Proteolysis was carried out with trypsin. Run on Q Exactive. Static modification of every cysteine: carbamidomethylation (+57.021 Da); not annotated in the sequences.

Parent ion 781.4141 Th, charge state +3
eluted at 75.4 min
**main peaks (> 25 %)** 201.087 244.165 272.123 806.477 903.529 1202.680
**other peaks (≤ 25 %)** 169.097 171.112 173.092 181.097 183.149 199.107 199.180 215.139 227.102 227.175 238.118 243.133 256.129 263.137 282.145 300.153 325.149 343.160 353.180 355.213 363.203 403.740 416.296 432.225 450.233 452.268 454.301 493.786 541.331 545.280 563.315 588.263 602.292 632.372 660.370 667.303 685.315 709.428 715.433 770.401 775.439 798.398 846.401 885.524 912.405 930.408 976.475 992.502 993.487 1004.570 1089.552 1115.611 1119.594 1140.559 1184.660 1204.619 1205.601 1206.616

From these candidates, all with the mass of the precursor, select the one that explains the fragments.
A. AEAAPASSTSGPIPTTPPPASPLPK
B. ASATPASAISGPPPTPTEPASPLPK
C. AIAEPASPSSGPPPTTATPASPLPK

A
Match counts for b and y ions: 17 for A, 7 for B and 5 for C.

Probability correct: 99%
Assigned peaks:
  169.097 internal AP
  171.112 internal PT-CO
  173.092 a2+
  181.097 internal PT-H2O
  199.107 internal PT
  201.087 b2+
  238.118 internal PAS-H2O
  244.165 y2+
  256.129 internal PAS
  272.123 b3+
  282.145 internal PTT-H2O
  300.153 internal PTT
  325.149 b4-H2O+
  343.160 b4+
  353.180 internal PPAS
  355.213 y7++
  363.203 internal PPPA
  403.740 y8++
  450.233 internal PPPAS
  452.268 y9++
  454.301 y4+
  493.786 y10-H2O++
  541.331 y5+
  563.315 internal PPASPL
  667.303 b8-H2O+
  685.315 b8+
  709.428 y7+
  806.477 y8+
  885.524 y9-H2O+
  903.529 y9+
  912.405 b11-H2O+
  930.408 b11+
  1004.570 y10+
  1140.559 b13+
  1184.660 y12-H2O+
  1202.680 y12+